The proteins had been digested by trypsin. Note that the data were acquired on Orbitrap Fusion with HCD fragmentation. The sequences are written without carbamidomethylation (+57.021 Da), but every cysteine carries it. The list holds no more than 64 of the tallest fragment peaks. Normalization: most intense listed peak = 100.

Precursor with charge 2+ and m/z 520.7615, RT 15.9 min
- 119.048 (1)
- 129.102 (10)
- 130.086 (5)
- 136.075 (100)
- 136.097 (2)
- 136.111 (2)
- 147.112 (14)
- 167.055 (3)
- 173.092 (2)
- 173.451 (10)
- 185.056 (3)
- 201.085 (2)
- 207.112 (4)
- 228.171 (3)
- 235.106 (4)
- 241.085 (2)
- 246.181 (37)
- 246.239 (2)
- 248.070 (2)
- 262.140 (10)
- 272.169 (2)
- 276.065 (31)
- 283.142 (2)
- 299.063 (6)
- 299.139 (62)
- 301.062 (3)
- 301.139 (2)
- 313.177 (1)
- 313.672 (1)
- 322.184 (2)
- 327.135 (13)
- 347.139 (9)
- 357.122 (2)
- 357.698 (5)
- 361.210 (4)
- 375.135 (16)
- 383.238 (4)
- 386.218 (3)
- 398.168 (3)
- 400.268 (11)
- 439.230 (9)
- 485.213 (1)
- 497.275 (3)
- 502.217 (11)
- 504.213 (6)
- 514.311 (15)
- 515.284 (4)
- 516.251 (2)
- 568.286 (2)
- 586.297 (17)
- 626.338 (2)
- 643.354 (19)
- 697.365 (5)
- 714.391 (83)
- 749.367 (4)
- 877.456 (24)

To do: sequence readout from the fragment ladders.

Since the precursor at m/z 520.7615 has charge 2+, its neutral mass is 1039.508 Da.

Reading the y ions from the C-terminus, with water plus a proton (19.018) as the start:
y1 147.112: +128.094 = K
y3 400.268: +253.156 = possibly P + R
y4 514.311: +114.043 = N
y5 643.354: +129.043 = E
y6 714.391: +71.037 = A
y7 877.456: +163.065 = Y
What remains between the final y ion and the whole peptide (MH+)? 163.06 = Y

Reading from the N-terminal end, the b series starts at a proton (1.007):
b2 327.135: +326.128 = perhaps Y + Y
b3 398.168: +71.033 = A

Partial sequence: YYAEN<253.156>K.

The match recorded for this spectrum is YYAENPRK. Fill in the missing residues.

253.156 Da is PR, whose residues add up to 253.154.
The peptide's calculated mass is 1039.509 Da.

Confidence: 0.99
Peak assignments: y1-H2O 129.102 | y1-NH3 130.086 | imm. Y 136.075 | y1 147.112 | internal-YA-CO 207.112 | internal-YA 235.106 | a2 299.139 | y5-H2O^2 313.177 | y5^2 322.184 | b2 327.135 | y6^2 357.698 | y3-NH3 383.238 | b3 398.168 | y3 400.268 | y7^2 439.230 | y4 514.311 | y5 643.354 | y6-NH3 697.365 | y6 714.391 | y7 877.456